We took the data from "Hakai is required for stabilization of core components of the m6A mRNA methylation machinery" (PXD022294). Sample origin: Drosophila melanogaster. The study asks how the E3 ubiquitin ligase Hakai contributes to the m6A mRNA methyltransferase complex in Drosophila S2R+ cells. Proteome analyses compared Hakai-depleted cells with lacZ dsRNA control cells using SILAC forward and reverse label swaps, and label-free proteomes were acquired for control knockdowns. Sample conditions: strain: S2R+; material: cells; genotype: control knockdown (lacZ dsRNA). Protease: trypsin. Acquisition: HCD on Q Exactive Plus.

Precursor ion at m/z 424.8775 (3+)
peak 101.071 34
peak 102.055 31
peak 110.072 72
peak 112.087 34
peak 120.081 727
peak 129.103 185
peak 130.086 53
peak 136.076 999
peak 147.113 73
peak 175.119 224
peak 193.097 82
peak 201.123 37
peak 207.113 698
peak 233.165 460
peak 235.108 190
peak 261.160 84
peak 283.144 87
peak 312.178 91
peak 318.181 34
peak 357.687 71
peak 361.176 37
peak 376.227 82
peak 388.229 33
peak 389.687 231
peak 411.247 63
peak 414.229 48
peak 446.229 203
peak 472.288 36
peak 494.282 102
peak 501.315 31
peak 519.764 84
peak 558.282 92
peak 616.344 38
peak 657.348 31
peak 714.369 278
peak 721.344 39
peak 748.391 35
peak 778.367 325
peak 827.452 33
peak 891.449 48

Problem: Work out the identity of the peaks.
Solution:
175.119 → y1 +R
312.178 → y2 +H
411.247 → y3 +V
558.282 → y4 +M[Oxidation]
721.344 → y5 +Y
361.176 → y5 2+
778.367 → y6 +G
389.687 → y6 2+
891.449 → y7 +L
446.229 → y7 2+
519.764 → y8 2+ +F
235.108 → b2 +AY
494.282 → y4-CH4SO
657.348 → y5-CH4SO
714.369 → y6-CH4SO
357.687 → y6-CH4SO 2+
827.452 → y7-CH4SO
414.229 → y7-CH4SO 2+
207.113 → a2
233.165 → internal-FL-CO
261.160 → internal-FL
318.181 → internal-FLG
110.072 → imm(H)
112.087 → imm(R-NH3)
120.081 → imm(F)
136.076 → imm(Y)

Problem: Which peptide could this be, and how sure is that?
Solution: AYFLGYM[Oxidation]VHR, probability 99%

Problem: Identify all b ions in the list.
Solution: b2.

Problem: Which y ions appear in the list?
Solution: y1, y2, y3, y4, y5, y6, y7 and y8.

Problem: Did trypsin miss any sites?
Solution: Missed sites: 0.